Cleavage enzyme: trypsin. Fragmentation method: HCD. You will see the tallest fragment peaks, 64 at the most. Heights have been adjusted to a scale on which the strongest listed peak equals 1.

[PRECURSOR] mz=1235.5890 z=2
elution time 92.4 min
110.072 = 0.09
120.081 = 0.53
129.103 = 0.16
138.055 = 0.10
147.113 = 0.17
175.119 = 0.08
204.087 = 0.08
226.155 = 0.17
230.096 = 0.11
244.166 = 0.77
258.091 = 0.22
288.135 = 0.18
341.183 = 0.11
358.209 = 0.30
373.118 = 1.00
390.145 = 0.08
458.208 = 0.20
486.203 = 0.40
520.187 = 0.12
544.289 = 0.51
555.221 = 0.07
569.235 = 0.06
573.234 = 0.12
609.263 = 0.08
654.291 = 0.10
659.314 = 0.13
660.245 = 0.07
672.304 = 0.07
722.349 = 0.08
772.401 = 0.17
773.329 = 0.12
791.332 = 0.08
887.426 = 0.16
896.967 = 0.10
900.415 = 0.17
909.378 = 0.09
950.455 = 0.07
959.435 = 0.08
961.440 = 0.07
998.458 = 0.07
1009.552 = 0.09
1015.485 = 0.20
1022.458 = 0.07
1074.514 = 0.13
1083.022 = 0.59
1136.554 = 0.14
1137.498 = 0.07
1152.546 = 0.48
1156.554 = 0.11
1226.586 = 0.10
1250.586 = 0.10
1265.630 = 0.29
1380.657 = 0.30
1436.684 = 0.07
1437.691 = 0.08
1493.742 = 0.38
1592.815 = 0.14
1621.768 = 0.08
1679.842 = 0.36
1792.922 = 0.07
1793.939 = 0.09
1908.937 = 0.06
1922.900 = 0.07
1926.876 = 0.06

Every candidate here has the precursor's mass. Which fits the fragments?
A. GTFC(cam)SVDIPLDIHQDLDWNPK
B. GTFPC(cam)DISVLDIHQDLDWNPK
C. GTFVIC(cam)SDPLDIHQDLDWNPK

B

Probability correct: 99%
Assignments: 110.072 = imm. H | 120.081 = imm. F | 129.103 = y1-H2O | 147.113 = y1 | 226.155 = y2-H2O | 230.096 = int(PC(cam)-CO) | 244.166 = y2 | 258.091 = int(PC(cam)) | 288.135 = b3-H2O | 341.183 = y3-NH3 | 358.209 = y3 | 373.118 = int(PC(cam)D) | 486.203 = int(PC(cam)DI) | 520.187 = int(FPC(cam)D) | 544.289 = y4 | 573.234 = int(PC(cam)DIS) | 659.314 = y5 | 660.245 = b6-H2O | 672.304 = int(PC(cam)DISV) | 772.401 = y6 | 773.329 = b7-H2O | 887.426 = y7 | 896.967 = y15 2+ | 959.435 = b9-H2O | 998.458 = y8-NH3 | 1015.485 = y8 | 1074.514 = y18-NH3 2+ | 1083.022 = y18 2+ | 1152.546 = y9 | 1156.554 = y19 2+ | 1226.586 = precursor-H2O 2+ | 1265.630 = y10 | 1380.657 = y11 | 1437.691 = b13-H2O | 1493.742 = y12 | 1592.815 = y13 | 1679.842 = y14 | 1792.922 = y15 | 1793.939 = y15 M+1